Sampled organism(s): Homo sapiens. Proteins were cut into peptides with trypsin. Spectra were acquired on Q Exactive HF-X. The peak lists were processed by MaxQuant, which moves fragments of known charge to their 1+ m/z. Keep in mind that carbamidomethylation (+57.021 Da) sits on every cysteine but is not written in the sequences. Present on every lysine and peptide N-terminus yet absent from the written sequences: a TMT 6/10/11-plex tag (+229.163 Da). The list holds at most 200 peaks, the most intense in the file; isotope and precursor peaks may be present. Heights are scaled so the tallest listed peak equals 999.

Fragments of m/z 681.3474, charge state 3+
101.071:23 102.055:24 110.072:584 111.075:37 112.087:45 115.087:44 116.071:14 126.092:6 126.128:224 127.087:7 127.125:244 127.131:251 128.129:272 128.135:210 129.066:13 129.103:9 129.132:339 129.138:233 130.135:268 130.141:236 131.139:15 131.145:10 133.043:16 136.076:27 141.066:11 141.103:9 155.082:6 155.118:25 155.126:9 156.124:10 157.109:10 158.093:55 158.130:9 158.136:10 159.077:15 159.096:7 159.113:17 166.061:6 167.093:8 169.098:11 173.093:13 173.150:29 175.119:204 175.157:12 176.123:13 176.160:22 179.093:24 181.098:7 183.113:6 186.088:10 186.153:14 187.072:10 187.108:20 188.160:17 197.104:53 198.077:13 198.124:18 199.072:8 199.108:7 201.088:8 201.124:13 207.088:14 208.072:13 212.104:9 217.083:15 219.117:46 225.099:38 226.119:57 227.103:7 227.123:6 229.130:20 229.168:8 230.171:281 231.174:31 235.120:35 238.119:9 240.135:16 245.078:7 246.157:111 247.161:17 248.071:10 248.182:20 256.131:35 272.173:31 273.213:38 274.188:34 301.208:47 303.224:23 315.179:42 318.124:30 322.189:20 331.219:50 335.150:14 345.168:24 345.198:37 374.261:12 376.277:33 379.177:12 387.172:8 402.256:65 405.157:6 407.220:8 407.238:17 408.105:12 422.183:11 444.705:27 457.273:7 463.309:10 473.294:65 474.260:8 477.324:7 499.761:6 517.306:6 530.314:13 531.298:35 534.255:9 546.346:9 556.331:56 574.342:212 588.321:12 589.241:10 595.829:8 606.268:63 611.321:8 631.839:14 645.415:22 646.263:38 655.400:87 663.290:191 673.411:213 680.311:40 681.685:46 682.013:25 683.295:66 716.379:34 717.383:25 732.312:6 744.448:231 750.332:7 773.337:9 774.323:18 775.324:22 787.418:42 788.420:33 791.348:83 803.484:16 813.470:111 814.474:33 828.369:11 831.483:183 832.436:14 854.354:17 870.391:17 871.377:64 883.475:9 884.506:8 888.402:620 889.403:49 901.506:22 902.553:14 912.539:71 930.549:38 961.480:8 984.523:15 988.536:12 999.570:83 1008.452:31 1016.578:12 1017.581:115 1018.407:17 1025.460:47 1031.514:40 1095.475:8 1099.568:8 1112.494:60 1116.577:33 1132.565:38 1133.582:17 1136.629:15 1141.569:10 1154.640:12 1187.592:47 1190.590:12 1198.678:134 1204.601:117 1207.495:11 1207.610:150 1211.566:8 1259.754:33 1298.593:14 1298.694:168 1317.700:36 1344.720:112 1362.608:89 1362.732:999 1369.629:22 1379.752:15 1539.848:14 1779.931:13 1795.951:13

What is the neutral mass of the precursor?
2041.020 Da, the result of (m/z minus 1.00728) times 3.

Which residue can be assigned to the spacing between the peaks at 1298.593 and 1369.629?
The residue mass of alanine (A) is 71.037, which matches the gap of 71.036.

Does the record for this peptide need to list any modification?
None to report.

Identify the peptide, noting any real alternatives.
- ATATVASVSHPQGPSSCR, 99%

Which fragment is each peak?
101.071 imm(Q), 110.072 imm(H), 111.075 imm(H) M+1, 112.087 imm(R-NH3), 126.128 tag reporter, 127.087 int. GP-CO, 127.125 tag reporter, 127.131 tag reporter, 128.129 tag reporter, 128.135 tag reporter, 129.132 tag reporter, 129.138 tag reporter, 130.135 tag reporter, 130.141 tag reporter, 131.139 tag reporter, 131.145 tag reporter, 133.043 imm(C(cam)), 141.066 int. AS-H2O, 155.082 int. GP, 157.109 y(1)-H2O, 158.093 y(1)-NH3, 159.077 int. AS, 159.113 int. SV-CO, 169.098 int. SV-H2O, 173.093 int. TA, 175.119 y(1), 176.123 y(1) M+1, 183.113 int. TV-H2O, 186.088 int. QG, 187.108 int. SV, 197.104 int. SH-CO, 198.124 int. PQ-CO, 201.124 int. TV, 207.088 int. SH-H2O, 225.099 int. SH, 226.119 int. PQ, 227.123 int. PQ M+1, 230.171 whole tag, 231.174 whole tag M+1, 235.120 int. HP, 248.071 int. SC, 273.213 a(1), 301.208 b(1), 318.124 y(2)-NH3, 335.150 y(2), 374.261 a(2), 387.172 y(7)-H2O²⁺, 402.256 b(2), 405.157 y(3)-NH3, 422.183 y(3), 444.705 y(8)²⁺, 473.294 b(3), 546.346 a(4), 556.331 b(4)-H2O, 574.342 b(4), 589.241 y(5)-NH3, 606.268 y(5), 645.415 a(5), 646.263 y(6)-NH3, 655.400 b(5)-H2O, 663.290 y(6), 673.411 b(5), 744.448 b(6), 773.337 y(7)-H2O, 774.323 y(7)-NH3, 791.348 y(7), 803.484 a(7), 813.470 b(7)-H2O, 814.474 b(7)-H2O M+1, 831.483 b(7), 870.391 y(8)-H2O, 871.377 y(8)-NH3, 888.402 y(8), 889.403 y(8) M+1, 902.553 a(8), 912.539 b(8)-H2O, 930.549 b(8), 999.570 b(9)-H2O, 1017.581 b(9), 1025.460 y(9), 1095.475 y(10)-NH3, 1112.494 y(10), 1136.629 b(10)-H2O, 1154.640 b(10), 1211.566 y(11), 1298.593 y(12), 1362.732 b(12)-NH3, 1369.629 y(13), 1379.752 b(12)

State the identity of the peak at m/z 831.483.
m/z 831.483 represents b(7), namely the first 7 residues (ATATVAS), charge 1+.

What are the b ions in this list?
b1, b2, b3, b4, b5, b6, b7, b8, b9, b10 and b12.